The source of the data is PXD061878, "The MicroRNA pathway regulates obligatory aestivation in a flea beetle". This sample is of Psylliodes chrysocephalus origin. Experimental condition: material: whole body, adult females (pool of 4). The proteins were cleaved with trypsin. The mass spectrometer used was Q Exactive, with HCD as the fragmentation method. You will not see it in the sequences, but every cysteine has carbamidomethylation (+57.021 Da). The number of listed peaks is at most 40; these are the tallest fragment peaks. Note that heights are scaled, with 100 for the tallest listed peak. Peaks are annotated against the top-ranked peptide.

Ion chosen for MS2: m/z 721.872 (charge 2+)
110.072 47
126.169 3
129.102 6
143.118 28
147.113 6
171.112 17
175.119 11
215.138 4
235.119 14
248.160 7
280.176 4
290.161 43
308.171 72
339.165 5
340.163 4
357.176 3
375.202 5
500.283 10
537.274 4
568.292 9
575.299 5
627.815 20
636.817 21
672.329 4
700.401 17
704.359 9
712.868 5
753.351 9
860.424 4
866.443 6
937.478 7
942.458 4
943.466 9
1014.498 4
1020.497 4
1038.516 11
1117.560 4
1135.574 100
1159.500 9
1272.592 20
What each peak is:
1135.574 → y(10)
308.171 → b(3)
110.072 → immonium H
290.161 → b(3)-H2O
143.118 → a(2)
636.817 → y(11)(2+)
627.815 → y(11)-H2O(2+)
171.112 → b(2)
235.119 → internal HP
175.119 → y(1)
1038.516 → y(9)
568.292 → y(10)(2+)
753.351 → y(6)
937.478 → y(8)
866.443 → y(7)
712.868 → precursor-H2O(2+)
1020.497 → y(9)-H2O
537.274 → y(4)
280.176 → a(3)
1117.560 → y(10)-H2O
Proposed peptides:
1) GIHPTAISESFQR: 0.99
Modified residues: none | Calculated monoisotopic mass: 1441.7314 Da | Explained intensity: 76% | From protein: T-complex protein 1 subunit delta (PSYICH_LOCUS4729, A0A9P0GAJ2) | Species: Psylliodes chrysocephalus | Observed mass: 1441.729 Da